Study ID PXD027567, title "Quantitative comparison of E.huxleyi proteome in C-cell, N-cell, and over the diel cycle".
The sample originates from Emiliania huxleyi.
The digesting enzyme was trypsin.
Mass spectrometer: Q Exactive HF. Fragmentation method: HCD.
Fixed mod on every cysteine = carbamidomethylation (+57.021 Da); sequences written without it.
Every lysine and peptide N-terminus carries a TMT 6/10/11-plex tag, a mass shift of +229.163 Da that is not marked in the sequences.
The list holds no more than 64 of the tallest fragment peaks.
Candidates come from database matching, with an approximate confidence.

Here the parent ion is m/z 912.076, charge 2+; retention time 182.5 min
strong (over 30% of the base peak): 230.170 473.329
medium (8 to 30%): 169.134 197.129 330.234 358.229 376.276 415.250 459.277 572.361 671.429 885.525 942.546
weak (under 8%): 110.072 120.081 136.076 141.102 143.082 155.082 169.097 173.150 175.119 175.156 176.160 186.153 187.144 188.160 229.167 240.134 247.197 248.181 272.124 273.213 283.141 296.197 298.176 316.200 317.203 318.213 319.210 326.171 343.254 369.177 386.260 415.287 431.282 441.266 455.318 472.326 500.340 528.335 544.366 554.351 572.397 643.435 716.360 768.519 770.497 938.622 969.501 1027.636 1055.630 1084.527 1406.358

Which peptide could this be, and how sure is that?
QTIVVDGLPVVPK
Chance of being right: 99%

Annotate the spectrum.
{"y1": 376.276, "y2": 473.329, "y3": 572.397, "y5": 768.519, "y7": 938.622, "b1": 358.229, "b2": 459.277, "b3": 572.361, "b4": 671.429, "b5": 770.497, "b6": 885.525, "b7": 942.546, "b8": 1055.630, "y2-H2O": 455.318, "b2-H2O": 441.266, "b3-H2O": 554.351, "a1": 330.234, "a2": 431.282, "a3": 544.366, "a4": 643.435, "a8": 1027.636, "int(PV-CO)": 169.134, "int(PV)": 197.129, "int(VDG)": 272.124, "int(PVV)": 296.197, "intact tag": 230.170}

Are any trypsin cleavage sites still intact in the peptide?
No site was missed.